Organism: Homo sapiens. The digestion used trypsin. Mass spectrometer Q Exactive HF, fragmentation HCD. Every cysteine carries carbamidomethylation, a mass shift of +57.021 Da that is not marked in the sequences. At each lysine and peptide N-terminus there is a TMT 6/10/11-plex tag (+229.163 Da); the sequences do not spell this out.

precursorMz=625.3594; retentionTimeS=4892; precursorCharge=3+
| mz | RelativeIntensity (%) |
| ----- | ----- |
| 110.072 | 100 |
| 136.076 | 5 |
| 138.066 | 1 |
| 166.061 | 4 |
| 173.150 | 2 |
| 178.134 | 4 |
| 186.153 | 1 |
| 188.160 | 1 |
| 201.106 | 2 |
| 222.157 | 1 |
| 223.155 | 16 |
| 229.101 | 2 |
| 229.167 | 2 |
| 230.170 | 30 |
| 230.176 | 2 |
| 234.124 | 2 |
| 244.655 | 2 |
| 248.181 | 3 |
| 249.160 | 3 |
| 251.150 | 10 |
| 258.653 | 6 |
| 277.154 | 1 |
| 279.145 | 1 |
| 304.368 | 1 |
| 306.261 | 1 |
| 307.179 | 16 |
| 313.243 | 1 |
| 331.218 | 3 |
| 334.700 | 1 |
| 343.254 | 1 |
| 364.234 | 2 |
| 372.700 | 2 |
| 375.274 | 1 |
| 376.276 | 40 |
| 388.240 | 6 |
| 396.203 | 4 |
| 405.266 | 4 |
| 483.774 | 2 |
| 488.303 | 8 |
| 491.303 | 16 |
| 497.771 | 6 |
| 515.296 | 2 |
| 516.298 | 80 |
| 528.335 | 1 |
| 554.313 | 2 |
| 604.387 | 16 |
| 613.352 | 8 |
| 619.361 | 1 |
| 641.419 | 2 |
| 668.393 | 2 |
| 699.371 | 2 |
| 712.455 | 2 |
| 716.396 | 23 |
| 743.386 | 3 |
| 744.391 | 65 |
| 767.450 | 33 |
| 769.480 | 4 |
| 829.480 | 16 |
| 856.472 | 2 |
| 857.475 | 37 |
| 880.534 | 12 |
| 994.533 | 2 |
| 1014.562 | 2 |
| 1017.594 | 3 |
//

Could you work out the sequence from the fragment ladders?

Precursor m/z 625.3594, charge 3+, neutral mass 1873.056 Da.

y ladder, starting at 19.018 for water plus a proton, read from the C-terminus:
y1 376.276: +357.258 = K(+229.16)
y2 491.303: +115.027 = D
y3 604.387: +113.084 = L/I
y4 767.450: +163.063 = Y
y5 880.534: +113.084 = L/I
y6 1017.594: +137.060 = H
Mass difference, last y ion to MH+: 856.47 = a gap, left open

Take a proton (1.007) as the start and read the b series from the N-terminus:
b1 331.218: +330.211 = T with the terminal +229.16
b2 388.240: +57.022 = G
b3 516.298: +128.058 = Q
b4 613.352: +97.054 = P
b5 744.391: +131.039 = M
b6 857.475: +113.084 = L/I
b7 994.533: +137.058 = H

It matches TGQPMIHIYLDK, which is 1873.054 Da by calculation. The masses do not tell L from I, so that choice is not read from the ladders.

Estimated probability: 99%
Assigned peaks: {"y1+": 376.28, "y2+": 491.30, "y3+": 604.39, "y4+": 767.45, "y5+": 880.53, "y6+": 1017.59, "b1+": 331.22, "b2+": 388.24, "b3+": 516.30, "b4+": 613.35, "b5+": 744.39, "b6+": 857.48, "b7+": 994.53, "b7++": 497.77, "b8++": 554.31, "a3+": 488.30, "a5+": 716.40, "a6+": 829.48, "p-H2O+++": 619.36, "internal PM-CO": 201.11, "internal IH-CO": 223.16, "internal PM": 229.10, "internal IY-CO": 249.16, "internal IH": 251.15, "internal IY": 277.15, "internal IHI": 364.23, "imm. H": 110.07, "imm. Y": 136.08, "whole tag": 230.17}